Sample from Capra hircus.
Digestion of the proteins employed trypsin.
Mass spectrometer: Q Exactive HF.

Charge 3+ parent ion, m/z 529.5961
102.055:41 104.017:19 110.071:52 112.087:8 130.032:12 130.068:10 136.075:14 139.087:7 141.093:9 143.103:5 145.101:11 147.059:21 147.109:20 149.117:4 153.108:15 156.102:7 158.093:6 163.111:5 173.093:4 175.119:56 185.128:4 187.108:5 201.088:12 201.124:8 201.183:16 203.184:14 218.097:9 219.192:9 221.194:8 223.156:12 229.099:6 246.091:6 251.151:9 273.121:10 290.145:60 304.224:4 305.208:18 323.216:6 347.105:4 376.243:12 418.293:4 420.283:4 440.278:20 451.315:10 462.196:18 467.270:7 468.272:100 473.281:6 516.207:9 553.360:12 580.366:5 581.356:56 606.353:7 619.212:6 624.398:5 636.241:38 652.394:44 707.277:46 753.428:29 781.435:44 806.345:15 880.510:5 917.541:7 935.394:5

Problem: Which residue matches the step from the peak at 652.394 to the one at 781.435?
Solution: They sit 129.041 apart, and that matches glutamate (E) (residue mass 129.043).

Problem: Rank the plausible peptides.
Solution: (+304.21)-YLAEVAC(+71.04)GDDR [very likely]

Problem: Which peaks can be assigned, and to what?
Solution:
b1 468.272
y2 290.145
b2 581.356
y1 175.119
y6 707.277
b3 652.394
b4 781.435
immonium E 102.055
y5 636.241
a1 440.278
y4 462.196
y7 806.345
immonium Y 136.075
a2 553.360
internal AE 201.088
y2-NH3 273.121
internal AC(+71.04)-CO 218.097
immonium R-NH3 112.087
y5-NH3 619.212
internal AC(+71.04) 246.091
y1-NH3 158.093
y8 935.394
b5 880.510
a3 624.398
internal LA 185.128
internal AE-CO 173.093